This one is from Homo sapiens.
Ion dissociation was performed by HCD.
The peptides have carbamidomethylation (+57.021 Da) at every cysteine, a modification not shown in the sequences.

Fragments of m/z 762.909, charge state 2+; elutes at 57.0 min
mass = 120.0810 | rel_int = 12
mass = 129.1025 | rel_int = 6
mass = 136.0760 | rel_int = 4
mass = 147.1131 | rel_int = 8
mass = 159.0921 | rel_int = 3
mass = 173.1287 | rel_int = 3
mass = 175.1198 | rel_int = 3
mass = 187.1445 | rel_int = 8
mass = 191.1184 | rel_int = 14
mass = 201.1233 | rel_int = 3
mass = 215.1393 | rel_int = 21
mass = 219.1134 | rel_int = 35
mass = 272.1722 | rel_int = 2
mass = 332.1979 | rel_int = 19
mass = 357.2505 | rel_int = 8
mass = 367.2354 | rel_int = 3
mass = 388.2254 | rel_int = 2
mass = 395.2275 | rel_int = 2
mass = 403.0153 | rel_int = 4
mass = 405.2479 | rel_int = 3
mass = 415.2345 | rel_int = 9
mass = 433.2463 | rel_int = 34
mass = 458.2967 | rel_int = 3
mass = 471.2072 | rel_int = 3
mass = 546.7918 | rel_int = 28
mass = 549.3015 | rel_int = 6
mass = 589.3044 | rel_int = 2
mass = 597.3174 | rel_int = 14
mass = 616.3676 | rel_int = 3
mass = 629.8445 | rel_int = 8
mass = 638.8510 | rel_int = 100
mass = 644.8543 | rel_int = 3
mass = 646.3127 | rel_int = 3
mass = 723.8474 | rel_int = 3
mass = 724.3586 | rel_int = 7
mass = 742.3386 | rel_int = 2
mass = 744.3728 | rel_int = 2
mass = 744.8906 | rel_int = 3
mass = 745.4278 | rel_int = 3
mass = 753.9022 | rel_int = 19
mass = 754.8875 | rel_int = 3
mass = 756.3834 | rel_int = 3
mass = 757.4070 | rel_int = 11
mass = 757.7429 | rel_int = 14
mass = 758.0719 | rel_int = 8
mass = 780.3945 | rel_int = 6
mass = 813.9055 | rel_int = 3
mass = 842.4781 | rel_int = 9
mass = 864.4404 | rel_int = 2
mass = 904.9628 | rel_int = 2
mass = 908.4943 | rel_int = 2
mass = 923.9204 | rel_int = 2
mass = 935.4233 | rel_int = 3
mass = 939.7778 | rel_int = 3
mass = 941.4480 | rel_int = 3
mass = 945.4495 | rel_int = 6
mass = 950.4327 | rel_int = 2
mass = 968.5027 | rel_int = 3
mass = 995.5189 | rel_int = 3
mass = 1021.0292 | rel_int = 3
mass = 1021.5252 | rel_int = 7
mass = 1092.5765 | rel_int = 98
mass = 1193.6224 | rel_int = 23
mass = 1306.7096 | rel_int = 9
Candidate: AFLTPSYTWTPLK 99%
Monoisotopic mass: 1523.8024 Da
Share of listed intensity explained: 61%
Protein match: Disks large-associated protein 5 (DLGAP5, Q15398)
Protein's organism: Homo sapiens
Matched peaks: [(120.0810, "imm F"), (129.1025, "y1-18"), (136.0760, "imm Y"), (147.1131, "y1"), (159.0921, "imm W"), (187.1445, "internal LT-28"), (191.1184, "a2"), (215.1393, "internal LT"), (219.1134, "b2"), (332.1979, "b3"), (357.2505, "y3"), (405.2479, "a4"), (415.2345, "b4-18"), (433.2463, "b4"), (458.2967, "y4"), (546.7918, "y9^2+"), (597.3174, "y10^2+"), (644.8543, "y11-18^2+"), (745.4278, "y6"), (753.9022, "parent-18^2+"), (780.3945, "b7"), (908.4943, "y7"), (995.5189, "y8"), (1092.5765, "y9"), (1193.6224, "y10"), (1306.7096, "y11")]